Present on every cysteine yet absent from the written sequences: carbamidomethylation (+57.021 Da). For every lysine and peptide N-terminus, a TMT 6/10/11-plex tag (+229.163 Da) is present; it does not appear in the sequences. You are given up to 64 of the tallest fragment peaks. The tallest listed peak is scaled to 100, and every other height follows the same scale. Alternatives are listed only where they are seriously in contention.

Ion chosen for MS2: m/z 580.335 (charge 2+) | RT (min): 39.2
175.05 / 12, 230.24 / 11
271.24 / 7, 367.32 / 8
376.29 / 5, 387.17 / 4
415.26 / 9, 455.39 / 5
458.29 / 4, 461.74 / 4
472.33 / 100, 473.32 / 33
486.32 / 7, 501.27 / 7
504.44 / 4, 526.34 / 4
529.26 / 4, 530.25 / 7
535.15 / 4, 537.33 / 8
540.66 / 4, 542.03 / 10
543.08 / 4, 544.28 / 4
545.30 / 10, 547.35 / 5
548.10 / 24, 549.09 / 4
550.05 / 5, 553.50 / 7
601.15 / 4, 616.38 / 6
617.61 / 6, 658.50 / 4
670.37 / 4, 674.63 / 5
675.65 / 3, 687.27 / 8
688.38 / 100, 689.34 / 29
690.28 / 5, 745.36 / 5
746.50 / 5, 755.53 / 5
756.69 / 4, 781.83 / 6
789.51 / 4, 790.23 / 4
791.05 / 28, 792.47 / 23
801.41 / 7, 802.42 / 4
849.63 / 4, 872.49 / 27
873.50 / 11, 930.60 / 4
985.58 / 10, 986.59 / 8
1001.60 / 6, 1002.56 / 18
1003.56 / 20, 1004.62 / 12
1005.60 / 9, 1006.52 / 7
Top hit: GQASDIAIR [0.99]
Modifications: only the fixed ones | Monoisotopic mass: 1158.6560 Da | Explained intensity: 54% | Cleavages seen: 7 of 8 | From protein: ATP-dependent Clp protease proteolytic subunit (PECAL_3P13490, A0A8J2SEL5) | Position in protein: 199-207
Peak labels: {"y1": 175.05, "y2-NH3": 271.24, "a2": 387.17, "b2": 415.26, "y4-NH3": 455.39, "a3": 458.29, "y4": 472.33, "y4 isotope": 473.32, "b3": 486.32, "a4": 545.30, "b5-H2O": 670.37, "b5": 688.38, "b5 isotope": 689.34, "y7": 745.36, "b6": 801.41, "b6 isotope": 802.42, "b7": 872.49, "y8": 873.50, "b8": 985.58, "b8 isotope": 986.59}

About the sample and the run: The sample was obtained from Pelagomonas calceolata. Cell pellets lysed, proteins reduced, alkylated, trypsin digested, C18 desalted, TMT10plex labelled with pooled reference channels, five sets fractionated by high-pH C18 and analysed on an LTQ Orbitrap Velos. The sample: strain: CCMP1756; material: cells; medium: Aquil synthetic seawater; mixed conditions: iron replete, deplete and resupply at high and low light, day and night, plus pooled reference; fraction: 4. Digest: trypsin. Acquisition details: instrument LTQ Orbitrap Velos, fragmentation CID. Low-resolution MS/MS; allow 0.5 m/z on fragment masses.